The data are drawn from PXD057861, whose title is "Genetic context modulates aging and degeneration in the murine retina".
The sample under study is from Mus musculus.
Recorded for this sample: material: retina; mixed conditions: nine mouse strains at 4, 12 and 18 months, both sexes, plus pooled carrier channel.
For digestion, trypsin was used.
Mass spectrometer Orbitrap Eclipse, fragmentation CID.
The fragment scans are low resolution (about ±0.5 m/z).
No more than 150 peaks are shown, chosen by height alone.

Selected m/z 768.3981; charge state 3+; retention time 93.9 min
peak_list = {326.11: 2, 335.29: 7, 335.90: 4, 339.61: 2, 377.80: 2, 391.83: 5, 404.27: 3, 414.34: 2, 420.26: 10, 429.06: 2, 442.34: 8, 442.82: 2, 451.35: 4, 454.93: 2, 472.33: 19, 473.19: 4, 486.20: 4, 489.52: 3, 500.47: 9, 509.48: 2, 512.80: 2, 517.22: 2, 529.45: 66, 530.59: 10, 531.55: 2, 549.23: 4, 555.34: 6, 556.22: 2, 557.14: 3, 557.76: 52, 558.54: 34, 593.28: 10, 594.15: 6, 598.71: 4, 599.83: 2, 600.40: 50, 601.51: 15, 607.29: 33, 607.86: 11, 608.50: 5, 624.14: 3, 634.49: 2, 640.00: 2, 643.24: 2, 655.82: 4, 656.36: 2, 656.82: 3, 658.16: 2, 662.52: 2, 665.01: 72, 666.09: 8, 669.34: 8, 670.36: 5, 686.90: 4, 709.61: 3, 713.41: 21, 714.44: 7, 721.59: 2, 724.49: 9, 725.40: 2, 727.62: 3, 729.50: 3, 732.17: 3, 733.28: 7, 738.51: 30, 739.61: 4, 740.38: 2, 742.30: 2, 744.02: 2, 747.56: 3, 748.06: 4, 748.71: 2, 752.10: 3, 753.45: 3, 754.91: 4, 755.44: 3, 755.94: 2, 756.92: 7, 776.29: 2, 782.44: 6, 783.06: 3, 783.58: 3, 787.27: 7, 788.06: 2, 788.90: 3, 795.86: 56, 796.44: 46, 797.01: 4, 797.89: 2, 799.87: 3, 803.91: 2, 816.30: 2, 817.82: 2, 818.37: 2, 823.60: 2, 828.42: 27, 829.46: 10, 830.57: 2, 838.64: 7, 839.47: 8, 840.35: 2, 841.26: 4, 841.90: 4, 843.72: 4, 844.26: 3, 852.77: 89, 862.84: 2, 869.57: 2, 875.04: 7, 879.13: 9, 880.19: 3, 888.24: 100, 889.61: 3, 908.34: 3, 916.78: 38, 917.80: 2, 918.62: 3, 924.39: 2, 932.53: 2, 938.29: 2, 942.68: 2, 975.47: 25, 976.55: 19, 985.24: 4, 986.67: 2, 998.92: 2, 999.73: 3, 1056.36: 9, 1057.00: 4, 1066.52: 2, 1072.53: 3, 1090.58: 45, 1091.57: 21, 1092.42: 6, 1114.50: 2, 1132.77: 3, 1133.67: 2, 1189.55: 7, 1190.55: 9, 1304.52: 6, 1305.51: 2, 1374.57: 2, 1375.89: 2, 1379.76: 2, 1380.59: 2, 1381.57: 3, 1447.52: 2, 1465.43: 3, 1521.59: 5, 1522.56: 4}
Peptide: [TMTpro]-HINLGC[Carbamidomethyl]DVDFDIAGPSIR (very strong, 99%)
Modifications: a TMTpro tag on the N-terminus and carbamidomethylation on C6
Error: +1.0 ppm
Intensity explained: 67%
Bonds covered: 14 of 17
From protein: Non-selective voltage-gated ion channel VDAC1 (Vdac1, Q60932)
Location: 135-152
Cleavage: one end was not made by the enzyme
What each peak is: b(5)^2 (420.26); b(1) (442.34); y(4) (472.33); y(4) iso1 (473.19); b(6)^2 (500.47); y(5) (529.45); y(5) iso1 (530.59); b(2) (555.34); b(2) iso1 (556.22); b(7)^2 (557.76); y(6) (600.40); y(6) iso1 (601.51); b(8)^2 (607.29); b(9)^2 (665.01); b(3) (669.34); y(7) (713.41); y(7) iso1 (714.44); b(10)^2 (738.51); b(4) (782.44); b(11)^2 (795.86); y(8) (828.42); y(8) iso1 (829.46); b(5) (839.47); b(5) iso1 (840.35); b(12)^2 (852.77); y(16)^2 (875.04); b(13)-H2O^2 (879.13); b(13)^2 (888.24); b(14)^2 (916.78); y(9) (975.47); y(9) iso1 (976.55); b(17)-H2O^2 or b(17)-NH3^2 (1056.36); y(10) (1090.58); y(10) iso1 (1091.57); b(7) (1114.50); y(11) (1189.55)